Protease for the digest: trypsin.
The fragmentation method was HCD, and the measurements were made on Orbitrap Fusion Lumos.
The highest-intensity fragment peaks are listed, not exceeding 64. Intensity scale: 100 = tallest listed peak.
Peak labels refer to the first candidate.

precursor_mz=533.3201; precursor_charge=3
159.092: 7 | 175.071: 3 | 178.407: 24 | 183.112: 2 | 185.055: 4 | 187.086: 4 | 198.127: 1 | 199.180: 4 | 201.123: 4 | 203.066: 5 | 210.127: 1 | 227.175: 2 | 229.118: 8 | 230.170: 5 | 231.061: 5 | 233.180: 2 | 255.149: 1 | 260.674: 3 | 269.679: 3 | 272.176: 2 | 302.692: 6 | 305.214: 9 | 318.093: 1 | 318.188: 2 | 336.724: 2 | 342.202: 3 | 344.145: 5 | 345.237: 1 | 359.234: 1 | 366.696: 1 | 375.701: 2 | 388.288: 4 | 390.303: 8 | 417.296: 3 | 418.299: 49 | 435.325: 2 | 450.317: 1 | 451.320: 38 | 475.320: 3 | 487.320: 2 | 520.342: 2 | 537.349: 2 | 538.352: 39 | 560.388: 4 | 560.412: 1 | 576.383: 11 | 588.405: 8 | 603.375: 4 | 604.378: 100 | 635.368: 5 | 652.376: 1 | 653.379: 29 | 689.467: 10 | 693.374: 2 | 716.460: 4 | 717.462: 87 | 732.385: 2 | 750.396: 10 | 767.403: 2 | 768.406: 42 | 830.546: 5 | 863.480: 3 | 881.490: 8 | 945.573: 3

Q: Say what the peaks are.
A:
451.320 y1 +K[+304.2071]
538.352 y2 +S
269.679 y2²⁺
653.379 y3 +D
768.406 y4 +D
881.490 y5 +L
418.299 b1 +[+304.2071]-L
604.378 b2 +W
717.462 b3 +L
830.546 b4 +L
945.573 b5 +D
520.342 y2-H2O
260.674 y2-H2O²⁺
635.368 y3-H2O
318.188 y3-H2O²⁺
750.396 y4-H2O
375.701 y4-H2O²⁺
863.480 y5-H2O
390.303 a1
576.383 a2
689.467 a3
175.071 int. DS-CO
185.055 int. DS-H2O
199.180 int. LL-CO
201.123 int. LD-CO
203.066 int. DS
227.175 int. LL
229.118 int. LD
231.061 int. DD
318.093 int. DDS
342.202 int. LLD
344.145 int. LDD
159.092 immonium W
305.214 tag ion

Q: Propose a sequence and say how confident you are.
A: [+304.2071]-LWLLDDSK[+304.2071], near certain, 99%

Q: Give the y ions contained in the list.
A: y1, y2, y3, y4 and y5.

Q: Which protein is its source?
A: SH2/SH3 adapter protein NCK1 (NCK1, P16333), residues 29 to 36; number of other genes with the same peptide: 1.

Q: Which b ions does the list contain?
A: b1, b2, b3, b4 and b5.